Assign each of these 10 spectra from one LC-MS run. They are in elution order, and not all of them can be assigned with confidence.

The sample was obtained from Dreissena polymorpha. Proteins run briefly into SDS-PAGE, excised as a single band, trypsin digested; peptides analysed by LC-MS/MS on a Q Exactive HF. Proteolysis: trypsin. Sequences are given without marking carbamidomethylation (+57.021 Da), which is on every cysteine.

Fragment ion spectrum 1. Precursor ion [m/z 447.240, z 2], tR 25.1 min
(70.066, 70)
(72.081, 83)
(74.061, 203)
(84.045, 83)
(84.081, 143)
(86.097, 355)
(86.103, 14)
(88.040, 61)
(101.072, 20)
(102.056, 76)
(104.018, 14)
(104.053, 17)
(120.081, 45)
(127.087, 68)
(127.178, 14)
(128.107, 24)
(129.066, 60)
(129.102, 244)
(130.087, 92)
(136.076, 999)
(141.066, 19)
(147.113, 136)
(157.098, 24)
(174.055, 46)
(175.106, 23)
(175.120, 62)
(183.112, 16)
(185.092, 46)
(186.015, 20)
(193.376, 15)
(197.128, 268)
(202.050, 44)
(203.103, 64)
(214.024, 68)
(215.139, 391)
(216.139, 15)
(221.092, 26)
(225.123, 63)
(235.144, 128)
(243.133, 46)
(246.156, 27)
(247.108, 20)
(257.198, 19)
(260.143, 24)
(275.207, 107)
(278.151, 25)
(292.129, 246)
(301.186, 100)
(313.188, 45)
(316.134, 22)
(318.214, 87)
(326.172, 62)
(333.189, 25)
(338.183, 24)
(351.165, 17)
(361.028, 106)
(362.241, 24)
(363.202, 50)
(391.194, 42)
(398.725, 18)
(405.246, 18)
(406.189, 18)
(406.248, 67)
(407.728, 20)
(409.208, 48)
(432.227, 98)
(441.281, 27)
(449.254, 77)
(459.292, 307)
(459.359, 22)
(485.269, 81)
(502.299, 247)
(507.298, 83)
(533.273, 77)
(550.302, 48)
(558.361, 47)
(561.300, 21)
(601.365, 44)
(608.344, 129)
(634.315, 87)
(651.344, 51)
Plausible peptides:
1. ELTTMK[Carbamyl]K, good
Assigned peaks: 74.061 -> T immonium, 84.045 -> E-H2O immonium, 84.081 -> K-NH3 immonium, 86.097 -> L/I immonium, 102.056 -> a(1), 104.053 -> M immonium, 129.102 -> y(1)-H2O, 130.087 -> y(1)-NH3, 147.113 -> y(1), 215.139 -> a(2), 225.123 -> b(2)-H2O, 243.133 -> b(2), 301.186 -> y(2)-NH3, 318.214 -> y(2), 326.172 -> b(3)-H2O, 432.227 -> y(3)-NH3, 449.254 -> y(3), 533.273 -> y(4)-NH3, 550.302 -> y(4), 651.344 -> y(5)

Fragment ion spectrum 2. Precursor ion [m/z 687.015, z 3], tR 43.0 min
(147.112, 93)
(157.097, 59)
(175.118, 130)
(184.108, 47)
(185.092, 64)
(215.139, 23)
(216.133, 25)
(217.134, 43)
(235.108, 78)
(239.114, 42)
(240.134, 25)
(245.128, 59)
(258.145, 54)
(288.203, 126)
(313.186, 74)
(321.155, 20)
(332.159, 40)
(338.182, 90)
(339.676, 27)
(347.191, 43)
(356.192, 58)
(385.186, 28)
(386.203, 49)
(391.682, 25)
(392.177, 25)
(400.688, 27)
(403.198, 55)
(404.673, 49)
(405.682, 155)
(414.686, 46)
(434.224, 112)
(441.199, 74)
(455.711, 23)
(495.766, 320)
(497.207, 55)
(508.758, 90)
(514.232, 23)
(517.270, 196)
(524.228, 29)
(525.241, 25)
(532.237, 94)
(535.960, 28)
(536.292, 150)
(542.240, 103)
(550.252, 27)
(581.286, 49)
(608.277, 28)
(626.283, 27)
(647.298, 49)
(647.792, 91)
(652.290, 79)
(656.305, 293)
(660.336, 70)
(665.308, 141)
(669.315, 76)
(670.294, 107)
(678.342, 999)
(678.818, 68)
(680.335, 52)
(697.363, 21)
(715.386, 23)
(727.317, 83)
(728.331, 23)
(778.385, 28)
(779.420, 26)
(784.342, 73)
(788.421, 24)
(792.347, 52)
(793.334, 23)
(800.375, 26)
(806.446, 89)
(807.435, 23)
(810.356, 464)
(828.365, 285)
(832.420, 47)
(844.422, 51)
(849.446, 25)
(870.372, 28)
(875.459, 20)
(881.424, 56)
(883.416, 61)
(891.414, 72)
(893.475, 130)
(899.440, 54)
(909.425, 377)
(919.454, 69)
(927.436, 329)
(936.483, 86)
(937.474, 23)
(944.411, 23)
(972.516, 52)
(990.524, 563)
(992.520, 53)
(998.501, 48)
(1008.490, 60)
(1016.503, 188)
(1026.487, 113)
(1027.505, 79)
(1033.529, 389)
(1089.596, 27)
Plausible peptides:
1. MATHTQGTVVPSK[Carbamyl]PFSAEK, good
Assigned peaks: 147.112 -> y(1), 157.097 -> int(PS-CO), 185.092 -> int(PS), 217.134 -> int(PF-CO), 235.108 -> int(FS), 239.114 -> int(TH), 245.128 -> int(PF), 258.145 -> y(2)-H2O, 332.159 -> int(PFS), 338.182 -> int(PSK[Carbamyl]-H2O), 339.676 -> y(6)(2+), 347.191 -> y(3), 356.192 -> int(PSK[Carbamyl]), 386.203 -> int(QGTV), 403.198 -> int(PFSA), 405.682 -> b(8)-H2O(2+), 414.686 -> b(8)(2+), 434.224 -> y(4), 455.711 -> b(9)-NH3(2+), 508.758 -> y(9)-NH3(2+), 517.270 -> y(9)(2+), 524.228 -> b(5)-H2O, 532.237 -> int(PFSAE), 542.240 -> b(5), 581.286 -> y(5), 652.290 -> b(6)-H2O, 660.336 -> y(6)-H2O, 670.294 -> b(6), 678.342 -> y(6), 727.317 -> b(7), 800.375 -> a(8), 810.356 -> b(8)-H2O, 828.365 -> b(8), 832.420 -> y(7)-NH3, 849.446 -> y(7), 899.440 -> a(9), 909.425 -> b(9)-H2O, 919.454 -> y(8)-NH3, 927.436 -> b(9), 936.483 -> y(8), 998.501 -> a(10), 1008.490 -> b(10)-H2O, 1016.503 -> y(9)-NH3, 1026.487 -> b(10), 1033.529 -> y(9)

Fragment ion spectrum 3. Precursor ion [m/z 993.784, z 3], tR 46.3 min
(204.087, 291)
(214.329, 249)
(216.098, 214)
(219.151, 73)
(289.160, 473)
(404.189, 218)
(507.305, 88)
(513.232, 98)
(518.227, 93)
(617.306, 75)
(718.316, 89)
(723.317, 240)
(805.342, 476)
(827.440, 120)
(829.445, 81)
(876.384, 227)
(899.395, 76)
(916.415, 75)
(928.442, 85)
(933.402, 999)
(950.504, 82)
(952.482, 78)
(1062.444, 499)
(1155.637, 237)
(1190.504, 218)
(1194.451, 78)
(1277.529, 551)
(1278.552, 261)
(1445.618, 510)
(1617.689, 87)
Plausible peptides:
1. GASLSAAANQQGASFGNPASQEGASNAEDNR via the M+2 peak, good
Assigned peaks: 216.098 -> b(3), 289.160 -> y(2), 404.189 -> y(3), 513.232 -> int(PASQE), 718.316 -> y(6), 723.317 -> y(14)(2+), 805.342 -> y(7), 876.384 -> y(8), 933.402 -> y(9), 1062.444 -> y(10), 1190.504 -> y(11), 1277.529 -> y(12), 1445.618 -> y(14)

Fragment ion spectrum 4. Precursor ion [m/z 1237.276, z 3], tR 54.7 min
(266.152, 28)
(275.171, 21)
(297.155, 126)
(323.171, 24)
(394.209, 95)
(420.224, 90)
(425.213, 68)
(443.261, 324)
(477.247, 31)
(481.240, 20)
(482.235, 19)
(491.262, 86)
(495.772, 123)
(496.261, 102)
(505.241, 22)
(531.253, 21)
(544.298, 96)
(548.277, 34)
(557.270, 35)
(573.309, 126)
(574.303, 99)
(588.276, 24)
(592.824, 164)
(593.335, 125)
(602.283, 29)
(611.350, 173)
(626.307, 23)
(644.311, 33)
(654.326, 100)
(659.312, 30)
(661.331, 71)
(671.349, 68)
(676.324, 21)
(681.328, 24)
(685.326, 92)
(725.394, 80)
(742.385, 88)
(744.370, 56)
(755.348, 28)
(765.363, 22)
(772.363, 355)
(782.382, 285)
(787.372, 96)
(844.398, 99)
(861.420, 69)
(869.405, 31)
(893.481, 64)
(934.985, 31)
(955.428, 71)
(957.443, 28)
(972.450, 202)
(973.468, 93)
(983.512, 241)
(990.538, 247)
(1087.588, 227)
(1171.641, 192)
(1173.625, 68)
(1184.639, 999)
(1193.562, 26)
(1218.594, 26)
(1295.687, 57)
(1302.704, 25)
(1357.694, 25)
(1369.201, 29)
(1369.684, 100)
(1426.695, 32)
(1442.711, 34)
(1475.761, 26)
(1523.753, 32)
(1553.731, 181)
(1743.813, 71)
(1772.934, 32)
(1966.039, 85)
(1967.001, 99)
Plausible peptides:
1. GQPAQQAYQPPAQSYQPPPQAYQPPPPANPAPAAGK via the M+1 peak, fair
Assigned peaks: 266.152 -> int(PPA), 275.171 -> y(3), 297.155 -> int(QPA), 323.171 -> int(QPP), 394.209 -> int(QPPA), 420.224 -> int(QPPP), 425.213 -> int(QPAQ), 443.261 -> y(5), 477.247 -> int(PPPAN), 481.240 -> int(PPAQS), 482.235 -> b(5), 491.262 -> int(PPPQA), 495.772 -> y(11)(2+), 544.298 -> y(12)(2+), 557.270 -> int(PPQAY), 588.276 -> int(PQAYQ), 592.824 -> y(13)(2+), 611.350 -> y(7), 654.326 -> int(PPPQAY), 659.312 -> int(PAQQAY), 681.328 -> b(7), 685.326 -> int(PPQAYQ), 725.394 -> y(8), 844.398 -> b(8), 893.481 -> y(10), 934.985 -> y(19)(2+), 955.428 -> b(9)-NH3, 972.450 -> b(9), 983.512 -> y(20)(2+), 990.538 -> y(11), 1087.588 -> y(12), 1184.639 -> y(13), 1369.201 -> y(27)(2+), 1475.761 -> y(15), 1743.813 -> b(16)

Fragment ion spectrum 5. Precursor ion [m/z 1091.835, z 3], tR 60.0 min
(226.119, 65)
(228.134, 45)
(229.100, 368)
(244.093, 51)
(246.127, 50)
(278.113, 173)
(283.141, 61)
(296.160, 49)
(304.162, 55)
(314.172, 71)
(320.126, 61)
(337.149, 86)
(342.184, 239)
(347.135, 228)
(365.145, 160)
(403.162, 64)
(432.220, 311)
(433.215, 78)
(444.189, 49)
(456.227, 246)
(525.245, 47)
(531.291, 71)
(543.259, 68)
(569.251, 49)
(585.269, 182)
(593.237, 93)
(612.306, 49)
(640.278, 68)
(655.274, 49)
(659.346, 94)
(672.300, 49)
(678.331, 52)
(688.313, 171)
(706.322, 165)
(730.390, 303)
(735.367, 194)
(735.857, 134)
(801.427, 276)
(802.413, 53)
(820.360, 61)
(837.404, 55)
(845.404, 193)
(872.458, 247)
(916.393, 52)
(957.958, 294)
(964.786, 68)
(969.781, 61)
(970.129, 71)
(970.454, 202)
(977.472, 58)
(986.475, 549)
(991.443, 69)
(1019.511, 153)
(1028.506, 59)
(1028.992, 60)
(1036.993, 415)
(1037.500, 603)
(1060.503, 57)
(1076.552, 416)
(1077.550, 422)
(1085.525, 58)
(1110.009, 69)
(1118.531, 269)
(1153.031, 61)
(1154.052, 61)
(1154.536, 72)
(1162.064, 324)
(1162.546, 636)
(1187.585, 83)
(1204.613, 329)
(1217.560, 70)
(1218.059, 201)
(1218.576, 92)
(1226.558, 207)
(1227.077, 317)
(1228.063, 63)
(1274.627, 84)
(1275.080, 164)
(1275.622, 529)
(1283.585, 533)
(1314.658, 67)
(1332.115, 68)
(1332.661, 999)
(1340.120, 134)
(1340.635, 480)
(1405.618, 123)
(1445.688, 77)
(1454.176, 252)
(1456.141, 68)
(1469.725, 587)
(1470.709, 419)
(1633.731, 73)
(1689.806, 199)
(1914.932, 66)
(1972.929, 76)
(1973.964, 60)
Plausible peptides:
1. YGGSPMLNESYTGPQGYHGAQGFAAAQVGAER via the M+2 peak, firm
Assigned peaks: 226.119 -> int(PQ), 228.134 -> int(LN), 229.100 -> int(PM), 244.093 -> int(NE), 278.113 -> b(3), 283.141 -> int(GPQ), 304.162 -> y(2), 337.149 -> a(4), 342.184 -> int(PML), 347.135 -> b(4)-H2O, 365.145 -> b(4), 432.220 -> y(4), 444.189 -> b(5)-H2O, 456.227 -> int(PMLN), 531.291 -> y(5), 585.269 -> int(PMLNE), 593.237 -> b(6), 659.346 -> y(6), 672.300 -> int(PMLNES), 678.331 -> a(7), 688.313 -> b(7)-H2O, 706.322 -> b(7), 730.390 -> y(7), 735.367 -> y(15)(2+), 801.427 -> y(8), 820.360 -> b(8), 845.404 -> y(17)(2+), 872.458 -> y(9), 957.958 -> y(19)(2+), 977.472 -> y(20)-H2O(2+), 986.475 -> y(20)(2+), 1019.511 -> y(10), 1036.993 -> y(21)(2+), 1037.500 -> y(21)(2+)+i, 1076.552 -> y(11), 1077.550 -> y(11)+i, 1110.009 -> y(22)-NH3(2+), 1118.531 -> y(22)(2+), 1153.031 -> y(23)-H2O(2+), 1187.585 -> y(12)-NH3, 1204.613 -> y(12), 1217.560 -> y(24)-H2O(2+), 1218.059 -> y(24)-NH3(2+), 1226.558 -> y(24)(2+), 1275.080 -> y(25)-NH3(2+), 1283.585 -> y(25)(2+), 1314.658 -> y(14)-H2O, 1332.661 -> y(14), 1340.120 -> y(26)(2+), 1454.176 -> y(28)(2+), 1469.725 -> y(15), 1689.806 -> y(17), 1914.932 -> y(19)

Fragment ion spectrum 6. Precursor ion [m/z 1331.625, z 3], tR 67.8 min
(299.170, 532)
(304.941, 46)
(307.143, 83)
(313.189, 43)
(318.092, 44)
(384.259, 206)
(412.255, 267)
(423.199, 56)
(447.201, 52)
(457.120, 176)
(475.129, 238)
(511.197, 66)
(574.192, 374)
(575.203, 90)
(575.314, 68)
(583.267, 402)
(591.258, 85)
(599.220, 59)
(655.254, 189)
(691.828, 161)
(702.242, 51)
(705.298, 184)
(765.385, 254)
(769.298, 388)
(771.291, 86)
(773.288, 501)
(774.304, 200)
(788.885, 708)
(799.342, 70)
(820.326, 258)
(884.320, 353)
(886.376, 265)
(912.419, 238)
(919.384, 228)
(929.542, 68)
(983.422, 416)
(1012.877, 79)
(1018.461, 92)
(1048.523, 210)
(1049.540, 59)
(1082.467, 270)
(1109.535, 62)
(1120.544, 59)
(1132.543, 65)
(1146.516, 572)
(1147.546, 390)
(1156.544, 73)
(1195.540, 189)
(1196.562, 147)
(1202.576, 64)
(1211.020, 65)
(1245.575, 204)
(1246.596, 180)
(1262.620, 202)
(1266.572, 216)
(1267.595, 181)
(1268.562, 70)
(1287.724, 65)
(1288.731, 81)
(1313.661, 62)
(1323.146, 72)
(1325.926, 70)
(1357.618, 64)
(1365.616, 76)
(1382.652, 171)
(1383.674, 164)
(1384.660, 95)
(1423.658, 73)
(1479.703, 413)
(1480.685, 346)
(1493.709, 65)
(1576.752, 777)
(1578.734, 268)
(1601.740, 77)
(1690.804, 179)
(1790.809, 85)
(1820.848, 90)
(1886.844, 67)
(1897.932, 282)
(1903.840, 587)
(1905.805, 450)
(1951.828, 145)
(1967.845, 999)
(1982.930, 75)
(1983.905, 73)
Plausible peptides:
1. ALNIYSEKEVDQYQGAAQYENPPHVYALTDNMYR via the M+2 peak, speculative
2. ALNIYSEKEVDQYQ[Deamidated]GAAQYENPPHVYALTDNMYR via the M+1 peak, speculative
3. ALNIYSEKEVDQ[Deamidated]YQGAAQYENPPHVYALTDNMYR via the M+1 peak, speculative
4. ALNIYSEKEVDQYQGAAQ[Deamidated]YENPPHVYALTDNMYR via the M+1 peak, speculative
The extra dalton could be deamidation or an isotope peak.
Assigned peaks under the best match: 299.170 -> b(3), 384.259 -> a(4), 412.255 -> b(4), 575.314 -> b(5), 583.267 -> y(4), 691.828 -> y(11)(2+), 788.885 -> y(13)(2+), 799.342 -> y(6), 912.419 -> y(7), 1048.523 -> b(9), 1146.516 -> y(9), 1245.575 -> y(10), 1262.620 -> b(11), 1365.616 -> y(11)-NH3, 1382.652 -> y(11), 1479.703 -> y(12), 1576.752 -> y(13), 1690.804 -> y(14), 1903.840 -> y(32)(2+), 1982.930 -> y(16)

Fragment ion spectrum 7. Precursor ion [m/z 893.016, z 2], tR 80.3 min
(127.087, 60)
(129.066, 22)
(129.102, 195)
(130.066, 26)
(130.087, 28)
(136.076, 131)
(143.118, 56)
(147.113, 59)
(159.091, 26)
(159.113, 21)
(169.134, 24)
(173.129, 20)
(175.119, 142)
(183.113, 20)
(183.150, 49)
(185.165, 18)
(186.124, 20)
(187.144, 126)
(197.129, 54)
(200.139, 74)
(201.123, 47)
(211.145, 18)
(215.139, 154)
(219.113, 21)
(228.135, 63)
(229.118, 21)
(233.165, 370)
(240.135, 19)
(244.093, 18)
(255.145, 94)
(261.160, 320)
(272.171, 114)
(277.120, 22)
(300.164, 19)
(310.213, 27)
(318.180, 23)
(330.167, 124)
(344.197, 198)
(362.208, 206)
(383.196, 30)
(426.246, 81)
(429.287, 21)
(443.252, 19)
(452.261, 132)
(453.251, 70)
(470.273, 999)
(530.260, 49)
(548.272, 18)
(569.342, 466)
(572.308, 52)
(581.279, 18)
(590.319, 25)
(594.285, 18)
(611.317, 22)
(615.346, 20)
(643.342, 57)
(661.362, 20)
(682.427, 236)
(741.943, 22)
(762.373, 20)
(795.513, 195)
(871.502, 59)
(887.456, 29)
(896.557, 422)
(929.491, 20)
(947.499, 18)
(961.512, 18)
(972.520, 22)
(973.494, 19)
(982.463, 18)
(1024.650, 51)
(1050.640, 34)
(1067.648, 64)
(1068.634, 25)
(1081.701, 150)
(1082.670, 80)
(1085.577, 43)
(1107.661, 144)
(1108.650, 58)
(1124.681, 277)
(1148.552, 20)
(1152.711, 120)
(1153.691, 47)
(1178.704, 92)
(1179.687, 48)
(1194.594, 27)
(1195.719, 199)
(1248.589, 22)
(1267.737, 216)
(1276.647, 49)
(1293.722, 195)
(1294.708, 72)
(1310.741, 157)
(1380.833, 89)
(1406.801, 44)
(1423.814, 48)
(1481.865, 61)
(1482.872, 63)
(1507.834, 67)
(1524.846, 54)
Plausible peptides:
1. FLTLDAGK[Carbamyl]TLLVPTPR, good
Assigned peaks: 129.066 -> int(AG), 169.134 -> int(VP-CO), 175.119 -> y(1), 187.144 -> int(LT-CO), 197.129 -> int(VP), 201.123 -> int(LD-CO), 215.139 -> int(LT), 229.118 -> int(LD), 233.165 -> a(2), 244.093 -> int(DAG), 255.145 -> y(2)-NH3, 261.160 -> b(2), 272.171 -> y(2), 310.213 -> int(LVP), 330.167 -> int(TLD), 344.197 -> b(3)-H2O, 362.208 -> b(3), 443.252 -> int(LTLD), 452.261 -> y(4)-H2O, 453.251 -> y(4)-NH3, 470.273 -> y(4), 569.342 -> y(5), 572.308 -> b(5)-H2O, 590.319 -> b(5), 643.342 -> b(6)-H2O, 661.362 -> b(6), 682.427 -> y(6), 795.513 -> y(7), 896.557 -> y(8), 972.520 -> b(9)-H2O, 973.494 -> b(9)-NH3, 1050.640 -> y(9)-NH3, 1067.648 -> y(9), 1107.661 -> y(10)-NH3, 1124.681 -> y(10), 1178.704 -> y(11)-NH3, 1195.719 -> y(11), 1293.722 -> y(12)-NH3, 1310.741 -> y(12), 1406.801 -> y(13)-NH3, 1423.814 -> y(13), 1507.834 -> y(14)-NH3

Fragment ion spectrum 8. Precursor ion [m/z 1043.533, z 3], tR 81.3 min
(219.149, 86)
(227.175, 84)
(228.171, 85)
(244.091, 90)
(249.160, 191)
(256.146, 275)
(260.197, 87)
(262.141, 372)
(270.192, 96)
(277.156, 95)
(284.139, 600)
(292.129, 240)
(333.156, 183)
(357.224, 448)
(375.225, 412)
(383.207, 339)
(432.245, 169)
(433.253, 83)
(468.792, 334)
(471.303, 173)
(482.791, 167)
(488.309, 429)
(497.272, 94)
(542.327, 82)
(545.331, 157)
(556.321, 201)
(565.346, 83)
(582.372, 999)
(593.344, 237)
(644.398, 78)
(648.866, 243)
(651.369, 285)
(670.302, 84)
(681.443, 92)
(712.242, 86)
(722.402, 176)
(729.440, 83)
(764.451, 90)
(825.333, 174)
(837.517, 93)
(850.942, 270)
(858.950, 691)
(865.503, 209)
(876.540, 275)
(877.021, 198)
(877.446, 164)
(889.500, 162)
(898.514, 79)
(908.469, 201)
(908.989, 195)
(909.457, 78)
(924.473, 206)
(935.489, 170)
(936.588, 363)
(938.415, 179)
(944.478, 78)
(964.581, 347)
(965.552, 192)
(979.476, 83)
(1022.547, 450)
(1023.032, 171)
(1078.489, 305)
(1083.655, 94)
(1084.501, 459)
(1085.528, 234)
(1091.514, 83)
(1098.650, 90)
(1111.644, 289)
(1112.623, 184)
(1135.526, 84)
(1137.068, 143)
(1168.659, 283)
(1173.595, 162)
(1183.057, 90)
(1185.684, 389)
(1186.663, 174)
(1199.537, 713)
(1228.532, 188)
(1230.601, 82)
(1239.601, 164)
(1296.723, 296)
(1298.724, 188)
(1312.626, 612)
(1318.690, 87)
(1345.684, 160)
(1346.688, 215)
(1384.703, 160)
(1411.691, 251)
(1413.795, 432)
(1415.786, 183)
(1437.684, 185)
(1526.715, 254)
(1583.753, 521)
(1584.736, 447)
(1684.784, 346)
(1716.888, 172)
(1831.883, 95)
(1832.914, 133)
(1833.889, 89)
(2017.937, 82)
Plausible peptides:
1. RISPKPWVFGQFTGDVLDCCLYLLDK via the M+1 peak, firm
Assigned peaks: 227.175 -> int(LL), 249.160 -> int(LY-CO), 256.146 -> int(PW-CO), 262.141 -> y(2), 270.192 -> b(2), 277.156 -> int(LY), 284.139 -> int(PW), 333.156 -> int(FGQ), 357.224 -> b(3), 375.225 -> y(3), 383.207 -> int(PWV), 433.253 -> b(7)(2+), 482.791 -> b(8)(2+), 488.309 -> y(4), 556.321 -> b(9)(2+), 565.346 -> b(5)-NH3, 582.372 -> b(5), 648.866 -> b(11)(2+), 651.369 -> y(5), 722.402 -> b(12)(2+), 764.451 -> y(6), 858.950 -> b(15)(2+), 865.503 -> b(7), 908.469 -> b(16)(2+), 924.473 -> y(7), 964.581 -> b(8), 1022.547 -> b(18)(2+), 1084.501 -> y(8), 1111.644 -> b(9), 1168.659 -> b(10), 1199.537 -> y(9), 1230.601 -> b(21)-NH3(2+), 1296.723 -> b(11), 1312.626 -> y(10), 1411.691 -> y(11), 1526.715 -> y(12), 1583.753 -> y(13), 1684.784 -> y(14), 1716.888 -> b(15), 1831.883 -> y(15)

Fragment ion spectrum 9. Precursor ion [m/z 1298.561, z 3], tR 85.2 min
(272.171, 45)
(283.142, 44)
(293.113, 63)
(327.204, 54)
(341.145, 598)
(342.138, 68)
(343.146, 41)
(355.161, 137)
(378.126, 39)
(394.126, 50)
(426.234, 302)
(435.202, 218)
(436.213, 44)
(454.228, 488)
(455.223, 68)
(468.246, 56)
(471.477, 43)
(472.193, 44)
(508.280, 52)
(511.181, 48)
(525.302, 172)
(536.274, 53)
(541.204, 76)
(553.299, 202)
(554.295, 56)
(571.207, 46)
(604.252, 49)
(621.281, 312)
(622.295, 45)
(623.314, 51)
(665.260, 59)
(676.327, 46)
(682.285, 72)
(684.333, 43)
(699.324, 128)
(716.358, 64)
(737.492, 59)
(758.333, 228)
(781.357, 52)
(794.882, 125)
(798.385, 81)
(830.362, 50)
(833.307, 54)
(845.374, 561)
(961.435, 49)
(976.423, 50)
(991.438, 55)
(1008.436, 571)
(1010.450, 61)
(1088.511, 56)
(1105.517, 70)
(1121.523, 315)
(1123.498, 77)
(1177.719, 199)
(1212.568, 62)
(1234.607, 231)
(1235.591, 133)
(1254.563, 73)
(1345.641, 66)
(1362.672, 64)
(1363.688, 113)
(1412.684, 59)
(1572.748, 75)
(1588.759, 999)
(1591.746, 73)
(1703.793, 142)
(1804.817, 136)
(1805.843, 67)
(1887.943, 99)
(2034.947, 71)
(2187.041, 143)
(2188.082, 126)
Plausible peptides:
1. NMPENLVYEYDDFYFM[Oxidation]TDPEQLIYSHWCQK via the M+2 peak, firm
Assigned peaks: 293.113 -> int(YE), 327.204 -> int(NLV), 341.145 -> int(PEN), 343.146 -> b(3), 355.161 -> int(PEQ), 394.126 -> int(YDD), 435.202 -> y(3), 454.228 -> int(PENL), 468.246 -> int(PEQL), 472.193 -> b(4), 553.299 -> int(PENLV), 571.207 -> int(YEYD), 604.252 -> y(4)-NH3, 621.281 -> y(4), 682.285 -> b(6)-NH3, 699.324 -> b(6), 716.358 -> int(PENLVY), 758.333 -> y(5), 781.357 -> b(7)-NH3, 794.882 -> y(12)(2+), 798.385 -> b(7), 845.374 -> y(6), 961.435 -> b(8), 976.423 -> y(15)(2+), 1008.436 -> y(7), 1121.523 -> y(8), 1234.607 -> y(9), 1345.641 -> y(10)-NH3, 1362.672 -> y(10), 1588.759 -> y(12), 1703.793 -> y(13), 1804.817 -> y(14), 2034.947 -> y(16)-CH4SO

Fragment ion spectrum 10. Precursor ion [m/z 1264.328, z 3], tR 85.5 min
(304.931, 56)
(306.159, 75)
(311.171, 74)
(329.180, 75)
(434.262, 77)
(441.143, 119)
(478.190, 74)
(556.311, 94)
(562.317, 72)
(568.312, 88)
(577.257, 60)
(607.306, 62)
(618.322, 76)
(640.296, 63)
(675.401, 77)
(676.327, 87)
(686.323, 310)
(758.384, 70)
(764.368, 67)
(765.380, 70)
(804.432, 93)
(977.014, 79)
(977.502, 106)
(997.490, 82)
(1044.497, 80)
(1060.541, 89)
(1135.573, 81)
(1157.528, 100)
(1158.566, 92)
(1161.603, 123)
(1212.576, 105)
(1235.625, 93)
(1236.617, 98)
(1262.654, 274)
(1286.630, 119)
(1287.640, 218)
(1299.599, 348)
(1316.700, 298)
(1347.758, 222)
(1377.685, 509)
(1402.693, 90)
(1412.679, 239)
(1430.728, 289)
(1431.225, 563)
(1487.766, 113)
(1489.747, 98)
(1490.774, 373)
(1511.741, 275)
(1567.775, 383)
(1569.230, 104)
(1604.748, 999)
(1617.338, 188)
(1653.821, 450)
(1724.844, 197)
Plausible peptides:
1. LSALKDLHEQVLQFSQDLAYLDTTQQEIQSSLK via the M+1 peak, good
Assigned peaks: 311.171 -> int(IQS-H2O), 329.180 -> int(IQS), 434.262 -> y(4), 478.190 -> int(FSQD), 562.317 -> y(5), 568.312 -> b(10)(2+), 675.401 -> y(6), 804.432 -> y(7), 977.014 -> b(17)(2+), 1060.541 -> b(19)-NH3(2+), 1161.603 -> y(10), 1262.654 -> y(11), 1347.758 -> b(12), 1377.685 -> y(12), 1490.774 -> y(13), 1653.821 -> y(14), 1724.844 -> y(15)